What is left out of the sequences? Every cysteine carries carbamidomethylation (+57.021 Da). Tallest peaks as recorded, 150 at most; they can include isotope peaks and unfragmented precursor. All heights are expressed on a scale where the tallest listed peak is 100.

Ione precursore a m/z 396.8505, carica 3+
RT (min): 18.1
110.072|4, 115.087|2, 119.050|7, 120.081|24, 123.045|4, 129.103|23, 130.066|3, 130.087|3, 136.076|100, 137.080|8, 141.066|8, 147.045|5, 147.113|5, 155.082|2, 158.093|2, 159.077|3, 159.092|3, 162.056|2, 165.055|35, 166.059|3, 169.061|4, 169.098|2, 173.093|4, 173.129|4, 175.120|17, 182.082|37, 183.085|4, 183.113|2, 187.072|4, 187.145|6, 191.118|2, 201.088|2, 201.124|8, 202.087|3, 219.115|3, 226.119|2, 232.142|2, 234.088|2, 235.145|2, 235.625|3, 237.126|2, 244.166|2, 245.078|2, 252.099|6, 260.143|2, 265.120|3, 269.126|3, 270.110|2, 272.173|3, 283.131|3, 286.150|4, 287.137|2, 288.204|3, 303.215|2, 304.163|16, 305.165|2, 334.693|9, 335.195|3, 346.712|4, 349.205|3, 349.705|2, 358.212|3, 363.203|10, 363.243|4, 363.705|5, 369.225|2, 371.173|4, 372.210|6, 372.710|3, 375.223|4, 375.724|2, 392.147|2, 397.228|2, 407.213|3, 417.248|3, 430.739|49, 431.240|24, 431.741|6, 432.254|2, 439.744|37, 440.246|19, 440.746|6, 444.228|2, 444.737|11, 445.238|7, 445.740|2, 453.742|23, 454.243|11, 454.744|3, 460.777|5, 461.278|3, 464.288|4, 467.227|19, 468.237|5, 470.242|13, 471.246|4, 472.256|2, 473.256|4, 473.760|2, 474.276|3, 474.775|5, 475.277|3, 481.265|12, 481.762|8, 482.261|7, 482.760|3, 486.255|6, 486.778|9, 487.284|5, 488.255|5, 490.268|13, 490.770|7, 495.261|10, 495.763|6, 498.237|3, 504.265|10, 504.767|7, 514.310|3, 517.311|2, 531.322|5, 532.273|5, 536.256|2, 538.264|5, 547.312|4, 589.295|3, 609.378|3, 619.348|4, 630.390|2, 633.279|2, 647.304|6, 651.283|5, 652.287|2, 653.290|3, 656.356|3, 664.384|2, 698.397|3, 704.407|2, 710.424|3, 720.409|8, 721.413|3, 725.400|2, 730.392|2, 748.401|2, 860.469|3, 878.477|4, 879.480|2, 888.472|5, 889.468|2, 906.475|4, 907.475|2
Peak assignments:
y1 +R 175.120
y2 +E 304.163
y3 +Y 467.227
y4 +A 538.264
y5 +D 653.290
b2 +KM 260.143
b3 +F 407.213
b4 +E 536.256
b5 +D 651.283
y1-17 158.093
y2-18 286.150
y2-17 287.137
internal-FED 392.147
immonium F 120.081
immonium Y 136.076
immonium Y M+1 137.080
y2 M+1 305.165
b5 M+1 652.287
Putative IDs: {"KMFEDAYER": 0.99}
Modified residues: none; Precursor error: +1.3 ppm; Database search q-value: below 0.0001; Precursor neutral mass: 1187.530 Da; Order not shown by the fragments: K1-M2

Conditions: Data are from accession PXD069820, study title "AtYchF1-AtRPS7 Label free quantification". Sample source (organism): Arabidopsis thaliana. Sample details: material: whole seedlings; time: 11 days old. The peptides come from proteins digested with trypsin. Data were collected with HCD fragmentation on Orbitrap Fusion Lumos.